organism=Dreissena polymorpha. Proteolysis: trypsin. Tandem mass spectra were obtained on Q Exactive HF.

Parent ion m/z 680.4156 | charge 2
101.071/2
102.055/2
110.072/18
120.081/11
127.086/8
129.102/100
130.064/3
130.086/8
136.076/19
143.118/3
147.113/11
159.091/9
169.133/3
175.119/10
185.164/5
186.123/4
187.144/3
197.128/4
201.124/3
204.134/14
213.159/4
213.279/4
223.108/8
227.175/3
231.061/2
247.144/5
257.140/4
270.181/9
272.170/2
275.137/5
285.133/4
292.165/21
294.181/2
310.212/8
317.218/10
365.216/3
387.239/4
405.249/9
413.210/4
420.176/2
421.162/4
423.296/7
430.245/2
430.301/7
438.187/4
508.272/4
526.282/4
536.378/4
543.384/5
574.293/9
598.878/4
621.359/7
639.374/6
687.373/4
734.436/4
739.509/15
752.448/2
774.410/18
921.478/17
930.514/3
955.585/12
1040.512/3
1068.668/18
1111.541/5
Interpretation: YKLSEPVLLLGK, secure, 99%
Mods: none; Error: -0.5 ppm; Matched intensity: 55%; Bond coverage: 9 of 11; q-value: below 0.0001; Protein: Small ribosomal subunit protein uS9 (DPMN_006283, A0A9D4MRP1); Protein positions: 49-60; Taxon: Dreissena polymorpha; Neutral mass: 1358.817 Da
Peak annotations:
101.071/2 "?"
102.055/2 "imm E"
110.072/18 "?"
120.081/11 "?"
127.086/8 "?"
129.102/100 "y1-H2O"
130.064/3 "?"
130.086/8 "y1-NH3"
136.076/19 "imm Y"
143.118/3 "?"
147.113/11 "y1"
159.091/9 "?"
169.133/3 "?"
175.119/10 "?"
185.164/5 "?"
186.123/4 "y2-H2O"
187.144/3 "?"
197.128/4 "?"
201.124/3 "?"
204.134/14 "y2"
213.159/4 "?"
213.279/4 "?"
223.108/8 "?"
227.175/3 "?"
231.061/2 "?"
247.144/5 "?"
257.140/4 "?"
270.181/9 "?"
272.170/2 "?"
275.137/5 "b2-NH3"
285.133/4 "?"
292.165/21 "b2"
294.181/2 "?"
310.212/8 "PVL internal"
317.218/10 "y3"
365.216/3 "?"
387.239/4 "b3-H2O"
405.249/9 "b3"
413.210/4 "?"
420.176/2 "?"
421.162/4 "?"
423.296/7 "PVLL internal"
430.245/2 "?"
430.301/7 "y4"
438.187/4 "?"
508.272/4 "?"
526.282/4 "?"
536.378/4 "PVLLL internal"
543.384/5 "y5"
574.293/9 "?"
598.878/4 "y11++"
621.359/7 "?"
639.374/6 "?"
687.373/4 "?"
734.436/4 "?"
739.509/15 "y7"
752.448/2 "?"
774.410/18 "?"
921.478/17 "?"
930.514/3 "?"
955.585/12 "y9"
1040.512/3 "?"
1068.668/18 "y10"
1111.541/5 "?"